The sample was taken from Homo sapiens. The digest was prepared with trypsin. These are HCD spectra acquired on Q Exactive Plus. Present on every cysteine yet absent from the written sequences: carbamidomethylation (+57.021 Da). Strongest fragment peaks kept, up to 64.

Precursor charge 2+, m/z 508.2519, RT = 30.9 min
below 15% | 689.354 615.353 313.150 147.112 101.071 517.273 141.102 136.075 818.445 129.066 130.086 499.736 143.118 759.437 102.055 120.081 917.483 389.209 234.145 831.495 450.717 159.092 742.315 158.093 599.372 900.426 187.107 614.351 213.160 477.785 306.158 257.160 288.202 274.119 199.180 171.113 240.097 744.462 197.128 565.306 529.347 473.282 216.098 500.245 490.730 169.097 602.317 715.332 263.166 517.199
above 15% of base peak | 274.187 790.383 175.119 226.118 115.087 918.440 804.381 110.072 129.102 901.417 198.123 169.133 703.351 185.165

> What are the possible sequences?
- PQSWQDVR, 99%

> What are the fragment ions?
  101.07 immonium Q
  158.09 y1-NH3
  159.09 immonium W
  175.12 y1
  198.12 a2
  216.10 internal QS
  226.12 b2
  257.16 y2-NH3
  274.12 internal SW
  274.19 y2
  313.15 b3
  389.21 y3
  450.72 y7-H2O++
  499.74 p-NH3++
  500.25 y4-NH3
  517.27 y4
  703.35 y5
  742.32 b6
  790.38 y6
  900.43 y7-H2O
  901.42 y7-NH3
  918.44 y7

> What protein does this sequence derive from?
Laminin subunit beta-3 (LAMB3, Q13751), residues 165 to 172.

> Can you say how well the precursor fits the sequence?
The theoretical value, m/z 508.2514, yields a relative error of +0.9 ppm.

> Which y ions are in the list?
y1, y2, y3, y4, y5, y6 and y7.

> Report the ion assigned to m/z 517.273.
The peak at m/z 517.273 is the ion y4, which here means the last 4 residues (QDVR), charge 1+.